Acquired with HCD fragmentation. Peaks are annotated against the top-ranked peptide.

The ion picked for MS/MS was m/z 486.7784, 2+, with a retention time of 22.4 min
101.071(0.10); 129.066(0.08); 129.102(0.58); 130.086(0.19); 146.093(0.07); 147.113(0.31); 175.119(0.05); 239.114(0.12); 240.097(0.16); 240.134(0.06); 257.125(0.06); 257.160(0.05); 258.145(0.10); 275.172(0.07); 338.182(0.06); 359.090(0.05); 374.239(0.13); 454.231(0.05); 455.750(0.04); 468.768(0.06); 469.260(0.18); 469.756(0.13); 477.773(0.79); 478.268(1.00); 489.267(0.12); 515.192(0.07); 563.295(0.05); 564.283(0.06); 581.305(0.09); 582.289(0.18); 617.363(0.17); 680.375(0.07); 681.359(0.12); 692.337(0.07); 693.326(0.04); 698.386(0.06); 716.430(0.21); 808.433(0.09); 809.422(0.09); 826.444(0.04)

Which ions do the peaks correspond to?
{"y1 +K": 147.113, "y2 +Q": 275.172, "y3 +V": 374.239, "y4 +D": 489.267, "y5 +K": 617.363, "y6 +V": 716.430, "b2 +QQ": 257.125, "b6": 698.386, "b7 +Q": 826.444, "y1-H2O": 129.102, "y1-NH3": 130.086, "y2-H2O": 257.160, "y2-NH3": 258.145, "b2-H2O": 239.114, "b2-NH3": 240.097, "b3-H2O": 338.182, "b5-H2O": 581.305, "b5-NH3": 582.289, "b6-H2O": 680.375, "b6-NH3": 681.359, "b7-H2O": 808.433, "b7-NH3": 809.422, "a1": 101.071, "precursor-H2O++": 477.773, "precursor-NH3++": 478.268}

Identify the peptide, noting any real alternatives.
QQVKDVQK
Reliability: 99%
Next best: n/a

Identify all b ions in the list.
b2, b6 and b7.

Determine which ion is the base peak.
m/z 478.268 is precursor-NH3++: the whole peptide after loss of ammonia.